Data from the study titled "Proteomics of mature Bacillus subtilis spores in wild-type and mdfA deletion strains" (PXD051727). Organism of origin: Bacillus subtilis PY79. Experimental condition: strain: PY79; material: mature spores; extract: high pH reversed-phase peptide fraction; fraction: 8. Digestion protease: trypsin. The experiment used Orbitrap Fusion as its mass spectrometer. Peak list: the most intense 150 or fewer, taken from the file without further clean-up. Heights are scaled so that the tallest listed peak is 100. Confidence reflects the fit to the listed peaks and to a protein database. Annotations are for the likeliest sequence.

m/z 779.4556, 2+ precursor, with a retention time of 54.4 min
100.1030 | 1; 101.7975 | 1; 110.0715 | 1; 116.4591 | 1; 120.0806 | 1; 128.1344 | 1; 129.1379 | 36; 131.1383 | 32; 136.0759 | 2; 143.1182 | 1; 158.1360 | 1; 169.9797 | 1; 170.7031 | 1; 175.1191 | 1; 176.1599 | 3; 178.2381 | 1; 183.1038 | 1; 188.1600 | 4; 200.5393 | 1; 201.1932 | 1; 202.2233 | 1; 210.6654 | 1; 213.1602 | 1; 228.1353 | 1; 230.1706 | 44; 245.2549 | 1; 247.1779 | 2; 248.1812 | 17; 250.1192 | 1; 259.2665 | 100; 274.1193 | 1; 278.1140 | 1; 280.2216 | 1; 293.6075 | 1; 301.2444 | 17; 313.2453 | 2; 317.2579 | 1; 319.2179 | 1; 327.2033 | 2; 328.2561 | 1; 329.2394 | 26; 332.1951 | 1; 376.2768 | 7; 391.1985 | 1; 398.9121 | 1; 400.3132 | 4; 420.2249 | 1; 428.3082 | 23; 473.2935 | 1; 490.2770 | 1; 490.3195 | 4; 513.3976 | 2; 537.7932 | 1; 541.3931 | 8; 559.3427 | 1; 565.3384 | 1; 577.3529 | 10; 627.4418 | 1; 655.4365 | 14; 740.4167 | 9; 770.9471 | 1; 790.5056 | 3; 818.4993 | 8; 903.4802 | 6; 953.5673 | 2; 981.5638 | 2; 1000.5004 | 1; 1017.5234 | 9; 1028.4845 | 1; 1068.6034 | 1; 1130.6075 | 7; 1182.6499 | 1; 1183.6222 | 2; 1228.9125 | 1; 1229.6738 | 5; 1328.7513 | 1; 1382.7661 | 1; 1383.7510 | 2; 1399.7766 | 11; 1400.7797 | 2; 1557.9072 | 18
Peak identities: 230.1706 [intact tag]; 129.1379 [reporter]; 131.1383 [reporter]; 329.2394 [b1]; 428.3082 [b2]; 1557.9072 [p]; 301.2444 [a1]; 655.4365 [b4]; 577.3529 [y3]; 1017.5234 [y6]; 740.4167 [y4]; 541.3931 [b3]; 818.4993 [b5]; 1130.6075 [y7]; 376.2768 [y1]; 903.4802 [y5]; 1229.6738 [y8]; 490.3195 [y2]; 400.3132 [a2]; 790.5056 [a5]; 513.3976 [a3]; 953.5673 [a6]; 981.5638 [b6]; 136.0759 [immonium Y]; 327.2033 [int VIN]; 1000.5004 [y6-NH3]; 250.1192 [int NY-CO]; 770.9471 [p-NH3^2]; 627.4418 [a4]; 1068.6034 [b7]; 228.1353 [int IN]; 1182.6499 [b8]; 559.3427 [y3-H2O]; 391.1985 [int INY]; 278.1140 [int NY]; 473.2935 [y2-NH3]; 213.1602 [int VI]; 128.1344 [reporter]
What it could be:
- [TMT6plex]-VVINYYSNK[TMT6plex] (confidence 0.99)
Precursor error: -0.1 ppm
Bonds covered: 8 of 8
Protein match: Glucose 1-dehydrogenase (gdh, P12310)
Position in protein: 34-42
Protein's organism: Bacillus subtilis
Measured neutral mass: 1556.897 Da
Order taken from the database: none